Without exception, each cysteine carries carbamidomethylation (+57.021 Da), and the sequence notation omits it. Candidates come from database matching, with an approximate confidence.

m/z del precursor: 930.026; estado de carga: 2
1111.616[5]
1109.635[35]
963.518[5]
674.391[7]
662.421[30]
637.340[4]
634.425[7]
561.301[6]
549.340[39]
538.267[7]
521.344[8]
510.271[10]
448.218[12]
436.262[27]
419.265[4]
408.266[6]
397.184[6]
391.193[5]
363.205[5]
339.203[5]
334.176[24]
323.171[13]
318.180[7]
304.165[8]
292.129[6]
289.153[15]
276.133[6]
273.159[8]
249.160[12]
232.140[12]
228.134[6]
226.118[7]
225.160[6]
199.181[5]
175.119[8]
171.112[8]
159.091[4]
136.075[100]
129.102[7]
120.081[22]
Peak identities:
y(3)+	448.218
y(4)+	561.301
y(5)+	674.391
y(9)+	1109.635
b(2)+	171.112
b(3)+	334.176
y(1)-H2O+	129.102
internal PQ	226.118
internal GFV	304.165
internal IGF	318.180
internal PPQ	323.171
internal PQI	339.203
internal PPQIL	549.340
internal PPQILI	662.421
imm(F)	120.081
imm(Y)	136.075
imm(W)	159.091
Peptide call: IGYIGFVPPQILIWDK (very likely)
Modifications: none; Elemental formula: C93H139N19O21; Monoisotopic mass: 1858.0393 Da; Share of listed intensity explained: 65%; Cleavages seen: 6 of 15; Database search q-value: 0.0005; Taxon: Proteus mirabilis; Precursor neutral mass: 1858.037 Da; Order not fixed by the main ion series: I1-G2, I4-V7, P8-I11, W14-K16

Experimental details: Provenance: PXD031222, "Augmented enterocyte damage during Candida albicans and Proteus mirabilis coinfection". The study's record names Candida albicans and Proteus mirabilis HI4320. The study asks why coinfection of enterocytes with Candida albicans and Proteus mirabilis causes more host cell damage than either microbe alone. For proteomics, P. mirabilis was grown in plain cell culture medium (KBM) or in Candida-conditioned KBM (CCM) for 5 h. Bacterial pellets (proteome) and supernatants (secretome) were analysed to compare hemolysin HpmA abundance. Conditions of this sample: strain: HI4320; medium: KBM cell culture medium; treatment: none (unconditioned medium); time: 5 h. Digestion: trypsin. Tandem mass spectra were obtained on Q Exactive HF.